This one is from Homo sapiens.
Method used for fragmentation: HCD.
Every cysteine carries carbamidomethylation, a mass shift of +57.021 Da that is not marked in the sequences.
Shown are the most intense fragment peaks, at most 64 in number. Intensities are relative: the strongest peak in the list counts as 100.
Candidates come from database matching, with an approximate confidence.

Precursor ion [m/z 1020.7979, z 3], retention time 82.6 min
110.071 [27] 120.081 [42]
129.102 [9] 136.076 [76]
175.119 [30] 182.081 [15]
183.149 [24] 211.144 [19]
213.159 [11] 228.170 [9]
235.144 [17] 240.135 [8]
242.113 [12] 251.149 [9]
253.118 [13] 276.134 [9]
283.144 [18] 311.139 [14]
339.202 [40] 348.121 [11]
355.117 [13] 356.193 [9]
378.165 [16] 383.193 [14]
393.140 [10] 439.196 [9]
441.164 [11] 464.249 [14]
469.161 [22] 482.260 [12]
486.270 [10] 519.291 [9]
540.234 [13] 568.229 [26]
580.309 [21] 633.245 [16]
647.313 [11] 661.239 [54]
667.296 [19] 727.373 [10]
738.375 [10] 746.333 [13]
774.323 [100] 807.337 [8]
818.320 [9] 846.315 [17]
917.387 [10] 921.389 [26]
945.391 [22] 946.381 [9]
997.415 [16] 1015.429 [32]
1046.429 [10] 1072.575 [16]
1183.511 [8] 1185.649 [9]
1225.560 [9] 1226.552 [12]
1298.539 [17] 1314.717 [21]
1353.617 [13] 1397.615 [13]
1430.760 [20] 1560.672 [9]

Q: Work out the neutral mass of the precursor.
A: Take the m/z, subtract 1.00728, multiply what remains by 3, and you get 3059.372 Da.

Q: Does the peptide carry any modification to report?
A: Negative.

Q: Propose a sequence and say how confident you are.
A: YDNMHIPGSPLQFYVDYVNCGHVTAY, probability 99%

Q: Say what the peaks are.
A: immonium H (110.07); immonium F (120.08); immonium Y (136.08); y1+ (182.08); int IP-CO (183.15); int IP (211.14); int PGS (242.11); int HI (251.15); y2+ (253.12); int QF (276.13); int FY-CO (283.14); int FY (311.14); int PLQ (339.20); int CGH (355.12); int YVD (378.17); b3+ (393.14); int QFY (439.20); int NCGH (469.16); int PLQF (486.27); int PGSPLQ (580.31); a5+ (633.25); y6+ (647.31); b5+ (661.24); b6+ (774.32); y7+ (807.34); y8+ (921.39); b9-H2O+ (997.42); b9+ (1015.43); y10+ (1183.51); b11+ (1225.56); y11+ (1298.54); b12+ (1353.62); y12+ (1397.62); y13+ (1560.67)

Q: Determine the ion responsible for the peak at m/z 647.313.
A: The ion y6+ accounts for m/z 647.313: the last 6 residues (GHVTAY), charge 1+.

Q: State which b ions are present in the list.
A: b3, b5, b6, b9, b11 and b12.

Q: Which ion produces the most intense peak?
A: The peak at m/z 774.323 is assigned to b6+, which represents the first 6 residues (YDNMHI), charge 1+.